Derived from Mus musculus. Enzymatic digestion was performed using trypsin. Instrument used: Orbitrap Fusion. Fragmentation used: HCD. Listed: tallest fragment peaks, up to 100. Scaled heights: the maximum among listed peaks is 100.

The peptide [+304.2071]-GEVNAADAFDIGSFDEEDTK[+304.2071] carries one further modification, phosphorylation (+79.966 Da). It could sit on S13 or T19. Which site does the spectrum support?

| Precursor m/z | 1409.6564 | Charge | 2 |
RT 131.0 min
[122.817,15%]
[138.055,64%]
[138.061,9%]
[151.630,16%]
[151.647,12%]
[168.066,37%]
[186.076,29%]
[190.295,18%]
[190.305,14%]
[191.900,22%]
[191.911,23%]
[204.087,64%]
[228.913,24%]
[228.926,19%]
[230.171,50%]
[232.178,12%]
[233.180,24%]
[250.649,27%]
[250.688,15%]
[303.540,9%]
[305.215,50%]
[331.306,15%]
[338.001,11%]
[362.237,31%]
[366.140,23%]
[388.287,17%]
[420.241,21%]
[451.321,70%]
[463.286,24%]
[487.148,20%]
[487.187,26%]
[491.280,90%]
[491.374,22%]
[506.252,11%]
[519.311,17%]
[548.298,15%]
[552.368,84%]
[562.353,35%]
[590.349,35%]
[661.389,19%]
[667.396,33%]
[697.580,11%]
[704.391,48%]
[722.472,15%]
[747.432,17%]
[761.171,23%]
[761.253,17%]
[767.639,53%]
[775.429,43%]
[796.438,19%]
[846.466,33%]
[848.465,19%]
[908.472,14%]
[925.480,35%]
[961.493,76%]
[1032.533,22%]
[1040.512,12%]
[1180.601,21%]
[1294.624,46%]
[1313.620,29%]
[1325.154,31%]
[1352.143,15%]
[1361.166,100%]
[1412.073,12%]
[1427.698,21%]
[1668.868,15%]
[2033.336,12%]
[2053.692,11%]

What is seen for y2 at 552.368, y3 at 667.396 and y5 at 925.480 fits S13 and does not fit T19. The modification lies on S13, hence [+304.2071]-GEVNAADAFDIGS[+79.9663]FDEEDTK[+304.2071].

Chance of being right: 99%
Fragment annotation: 451.321 (y1) | 552.368 (y2) | 667.396 (y3) | 796.438 (y4) | 925.480 (y5) | 1040.512 (y6) | 362.237 (b1) | 491.280 (b2) | 590.349 (b3) | 704.391 (b4) | 775.429 (b5) | 846.466 (b6) | 961.493 (b7) | 1032.533 (b8) | 1294.624 (b10) | 1313.620 (y9-98) | 463.286 (a2) | 562.353 (a3) | 747.432 (a5) | 305.215 (intact tag)